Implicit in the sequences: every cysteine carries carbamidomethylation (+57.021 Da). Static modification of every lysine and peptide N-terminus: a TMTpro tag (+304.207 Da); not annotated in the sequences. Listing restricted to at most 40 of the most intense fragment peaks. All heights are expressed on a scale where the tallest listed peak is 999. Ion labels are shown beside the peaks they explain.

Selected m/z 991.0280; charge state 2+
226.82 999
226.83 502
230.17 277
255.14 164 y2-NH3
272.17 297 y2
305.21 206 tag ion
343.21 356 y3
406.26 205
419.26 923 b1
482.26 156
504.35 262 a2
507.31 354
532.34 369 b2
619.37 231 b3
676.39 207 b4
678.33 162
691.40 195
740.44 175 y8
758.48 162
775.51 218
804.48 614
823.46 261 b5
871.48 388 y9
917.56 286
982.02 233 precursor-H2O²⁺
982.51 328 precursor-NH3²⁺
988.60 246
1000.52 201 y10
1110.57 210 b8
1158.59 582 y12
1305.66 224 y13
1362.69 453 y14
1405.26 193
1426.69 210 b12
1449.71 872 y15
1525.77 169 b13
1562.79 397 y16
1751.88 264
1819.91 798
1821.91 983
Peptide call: NISGFGTEMGGAVIAPR
Conf.: 99%
Calculated mass: 1980.0423 Da | Error: -0.4 ppm | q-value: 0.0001 | From protein: Cys/Met metabolism lyase (PLP-dependent) (Bd1386, Q6MN74) | Measured neutral mass: 1980.041 Da | Residues the ladder does not order: G6-T7, G10-A12, P16-R17

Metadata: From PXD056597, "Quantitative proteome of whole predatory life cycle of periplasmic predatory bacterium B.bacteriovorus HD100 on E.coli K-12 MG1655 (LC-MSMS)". Origin (species): Bdellovibrio bacteriovorus HD100. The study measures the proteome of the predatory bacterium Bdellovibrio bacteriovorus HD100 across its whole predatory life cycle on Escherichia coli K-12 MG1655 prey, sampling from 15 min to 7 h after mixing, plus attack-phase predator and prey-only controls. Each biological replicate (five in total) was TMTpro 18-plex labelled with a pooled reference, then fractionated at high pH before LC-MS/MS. Recorded for this sample: strain: HD100 and K-12 MG1655; material: cell pellet; genotype: wild type; medium: Ca/HEPES buffer. The proteins underwent trypsin digestion. For these measurements the instrument was Orbitrap Fusion Lumos.